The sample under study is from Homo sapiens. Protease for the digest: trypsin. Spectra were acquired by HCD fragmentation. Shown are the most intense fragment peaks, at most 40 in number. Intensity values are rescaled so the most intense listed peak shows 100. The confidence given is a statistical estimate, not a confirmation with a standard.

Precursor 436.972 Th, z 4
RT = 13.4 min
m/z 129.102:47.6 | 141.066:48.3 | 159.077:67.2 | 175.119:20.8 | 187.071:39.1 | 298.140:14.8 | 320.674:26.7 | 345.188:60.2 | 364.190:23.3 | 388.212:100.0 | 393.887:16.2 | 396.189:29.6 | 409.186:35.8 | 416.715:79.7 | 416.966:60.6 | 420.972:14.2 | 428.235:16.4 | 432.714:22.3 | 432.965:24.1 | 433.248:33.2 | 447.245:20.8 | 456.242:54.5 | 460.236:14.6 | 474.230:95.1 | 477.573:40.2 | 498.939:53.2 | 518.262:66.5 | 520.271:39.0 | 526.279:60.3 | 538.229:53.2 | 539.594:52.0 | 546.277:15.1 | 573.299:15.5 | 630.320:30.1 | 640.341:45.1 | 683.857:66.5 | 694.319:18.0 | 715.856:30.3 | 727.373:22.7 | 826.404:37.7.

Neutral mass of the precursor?
Neutral mass: 1743.859 Da; formula: (m/z − 1.00728) × 4.

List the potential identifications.
KGEPEREKPGVESM[+15.9949]R
Estimated confidence: high, 99%
Not ruled out: nothing close

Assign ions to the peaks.
y1: 175.119
y3: 409.186
y4: 538.229
y6: 694.319
y7++: 396.189
y8++: 460.236
y12++: 715.856
y12+++: 477.573
y14+++: 539.594
b7: 826.404
b9++: 526.279
y3-CH4SO: 345.188
y4-CH4SO: 474.230
y5-CH4SO: 573.299
y6-CH4SO: 630.320
y7-CH4SO: 727.373
y7-CH4SO++: 364.190
y8-CH4SO++: 428.235
y12-CH4SO++: 683.857
b3-NH3: 298.140
b10-NH3++: 546.277
parent-CH4SO++++: 420.972
parent-NH3++++: 432.714
int(PEREK): 640.341
parent-NH3++++ 13C: 432.965

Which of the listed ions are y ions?
y1, y3, y4, y6, y7, y8, y12 and y14.